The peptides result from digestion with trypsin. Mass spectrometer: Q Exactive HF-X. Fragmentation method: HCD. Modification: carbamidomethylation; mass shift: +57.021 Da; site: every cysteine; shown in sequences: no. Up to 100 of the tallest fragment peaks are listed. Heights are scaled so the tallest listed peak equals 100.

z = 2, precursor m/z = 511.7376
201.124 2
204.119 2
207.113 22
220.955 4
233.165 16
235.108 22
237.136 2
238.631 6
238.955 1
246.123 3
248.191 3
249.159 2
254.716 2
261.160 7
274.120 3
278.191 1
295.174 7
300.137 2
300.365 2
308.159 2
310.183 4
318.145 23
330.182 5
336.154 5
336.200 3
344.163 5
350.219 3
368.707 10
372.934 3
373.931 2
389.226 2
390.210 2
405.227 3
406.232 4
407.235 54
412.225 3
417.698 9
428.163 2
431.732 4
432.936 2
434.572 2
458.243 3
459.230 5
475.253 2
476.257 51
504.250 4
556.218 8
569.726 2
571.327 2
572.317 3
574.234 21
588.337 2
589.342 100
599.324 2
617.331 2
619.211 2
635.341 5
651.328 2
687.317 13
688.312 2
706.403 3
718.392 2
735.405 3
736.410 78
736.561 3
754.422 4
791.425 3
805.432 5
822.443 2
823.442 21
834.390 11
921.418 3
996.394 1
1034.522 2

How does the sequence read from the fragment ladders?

Taking the precursor at m/z 511.7376 with its charge of 2+, we get a neutral mass of 1021.461 Da.

y series | from C-terminus | start H2O + H+ (19.018):
y2 310.183: +291.165 = a gap that fits K + Y (order open)
y3 407.235: +97.052 = P
y4 574.234: +166.999 = S(+79.97)
y5 687.317: +113.083 = L/I
y6 834.390: +147.073 = F
y7 921.418: +87.028 = S
From the end of the y ladder to the whole peptide (MH+): 101.05 = T

Sequence with mass gaps: TSFLS[+79.9663]P[291.165]. I and L are not distinguished.

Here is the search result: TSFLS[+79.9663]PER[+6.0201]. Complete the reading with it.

Gap 291.165 -> ER[+6.0201] (291.164)
The peptide's calculated mass is 1021.458 Da.

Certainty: very strong, 99%
Peaks accounted for:
310.183,y2
407.235,y3
574.234,y4
687.317,y5
344.163,y5^2+
834.390,y6
417.698,y6^2+
921.418,y7
336.154,b3
389.226,y3-H2O
390.210,y3-NH3
476.257,y4-H3PO4
556.218,y4-H2O
238.631,y4-H3PO4^2+
589.342,y5-H3PO4
295.174,y5-H3PO4^2+
736.410,y6-H3PO4
368.707,y6-H3PO4^2+
823.442,y7-H3PO4
412.225,y7-H3PO4^2+
318.145,b3-H2O
308.159,a3
207.113,internal SF-CO
233.165,internal FL-CO
235.108,internal SF
261.160,internal FL